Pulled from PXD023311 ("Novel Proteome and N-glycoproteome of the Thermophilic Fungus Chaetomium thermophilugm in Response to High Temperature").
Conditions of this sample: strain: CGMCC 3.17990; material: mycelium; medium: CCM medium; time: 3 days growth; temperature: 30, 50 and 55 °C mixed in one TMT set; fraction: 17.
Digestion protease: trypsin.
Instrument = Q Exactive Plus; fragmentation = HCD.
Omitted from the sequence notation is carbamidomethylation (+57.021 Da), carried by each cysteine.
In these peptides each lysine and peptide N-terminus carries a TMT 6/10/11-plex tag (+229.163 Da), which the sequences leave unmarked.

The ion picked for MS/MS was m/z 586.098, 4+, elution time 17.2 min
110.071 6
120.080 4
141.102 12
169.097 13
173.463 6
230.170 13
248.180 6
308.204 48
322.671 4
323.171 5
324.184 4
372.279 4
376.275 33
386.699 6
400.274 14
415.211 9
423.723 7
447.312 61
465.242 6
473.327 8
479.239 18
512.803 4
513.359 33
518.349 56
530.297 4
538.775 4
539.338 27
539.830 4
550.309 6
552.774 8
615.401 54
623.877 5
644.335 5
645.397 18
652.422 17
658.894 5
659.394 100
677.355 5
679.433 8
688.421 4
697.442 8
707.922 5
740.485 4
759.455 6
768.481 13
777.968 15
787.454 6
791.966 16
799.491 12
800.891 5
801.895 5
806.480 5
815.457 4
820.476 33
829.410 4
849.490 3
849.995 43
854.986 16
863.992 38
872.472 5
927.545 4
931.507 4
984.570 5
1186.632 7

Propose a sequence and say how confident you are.
GILPSAPGRPAAPPAGSPAAK
How sure: 0.99

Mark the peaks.
141.102 internal AP-CO | 169.097 internal AP | 230.170 whole tag | 308.204 y4^2 | 323.171 internal PPAG | 372.279 a2 | 376.275 y1 | 400.274 b2 | 447.312 y2 | 512.803 y9^2 | 513.359 b3 | 518.349 y3 | 539.830 b9^2 | 550.309 internal PGRPAA | 615.401 y4 | 623.877 b11^2 | 659.394 b12^2 | 679.433 b5-H2O | 697.442 b5 | 707.922 b13^2 | 740.485 a6 | 759.455 y6 | 768.481 b6 | 787.454 y15^2 | 791.966 b15^2 | 820.476 b16^2 | 854.986 b17-H2O^2 | 863.992 b17^2 | 927.545 y8
Another precursor seems to contribute: YHNQGQFLYK (3+), giving 539.338 y2 | 644.335 b3 | 652.422 y3 | 799.491 y4 | 829.410 b5 | 984.570 y6